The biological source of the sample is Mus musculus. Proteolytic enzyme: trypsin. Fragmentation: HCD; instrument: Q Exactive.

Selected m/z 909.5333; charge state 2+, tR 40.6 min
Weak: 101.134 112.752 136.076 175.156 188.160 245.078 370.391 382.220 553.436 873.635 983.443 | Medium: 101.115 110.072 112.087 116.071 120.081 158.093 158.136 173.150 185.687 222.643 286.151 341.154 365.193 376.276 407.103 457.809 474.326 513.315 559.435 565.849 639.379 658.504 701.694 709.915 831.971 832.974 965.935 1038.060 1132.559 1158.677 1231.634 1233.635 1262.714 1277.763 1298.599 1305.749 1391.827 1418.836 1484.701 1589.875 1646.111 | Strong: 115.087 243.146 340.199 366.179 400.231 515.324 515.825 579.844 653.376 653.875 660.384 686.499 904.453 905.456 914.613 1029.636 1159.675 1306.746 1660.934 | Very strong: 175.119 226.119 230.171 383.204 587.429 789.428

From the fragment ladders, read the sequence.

The neutral mass calculated from the precursor m/z 909.5333 and charge 2+ is 1817.052 Da.

y series, C-terminal residue first, counted from water plus a proton (19.018):
y1 175.119: +156.101 = R
y3 400.231: +225.112 = a mass that would fit P + Q
y4 513.315: +113.084 = L/I
y5 660.384: +147.069 = F
y6 789.428: +129.044 = E
y7 904.453: +115.025 = D
y9 1132.559: +228.106 = a mass that would fit D + L/I, or E + V, or M + P
y10 1231.634: +99.075 = V
From the last y ion to the intact peptide (MH+): 586.43 = K(+229.16) with the terminal +229.16

b ions in order from the N-terminus, measured from a proton (1.007):
b1 587.429: +586.422 = K(+229.16) with the terminal +229.16
b2 686.499: +99.070 = V
b4 914.613: +228.114 = a mass that would fit D + L/I, or E + V
b5 1029.636: +115.023 = D
b6 1158.677: +129.041 = E
b7 1305.749: +147.072 = F
b8 1418.836: +113.087 = L/I
MH+ less water exceeds the last b ion by 381.21, corresponding to a gap of unknown composition

From these steps alone: [TMT6plex]-K[TMT6plex]V[228.114 Da]DEFL[225.112 Da]R. I and L are not distinguished.

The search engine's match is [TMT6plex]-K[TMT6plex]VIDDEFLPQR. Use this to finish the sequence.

Gap 228.114 -> ID (228.111)
Gap 225.112 -> PQ (225.111)
Total: 1817.045 Da calculated, 1817.052 Da from the precursor.

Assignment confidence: 99%
Peaks accounted for:
230.171 tag ion
789.428 y6
226.119 PQ internal
587.429 b1
383.204 y3-NH3
175.119 y1
905.456 y7 isotope
400.231 y3
1029.636 b5
914.613 b4
904.453 y7
579.844 b6²⁺
660.384 y5
515.825 b5²⁺ isotope
515.324 b5²⁺
686.499 b2
653.376 b7²⁺
658.504 a2
559.435 a1
1418.836 b8
120.081 Imm-F
1132.559 y9
158.093 y1-NH3
1231.634 y10
112.087 Imm-R-NH3
286.151 y2-NH3
709.915 b8²⁺
1158.677 b6
513.315 y4
1305.749 b7
245.078 DE internal
382.220 y3-H2O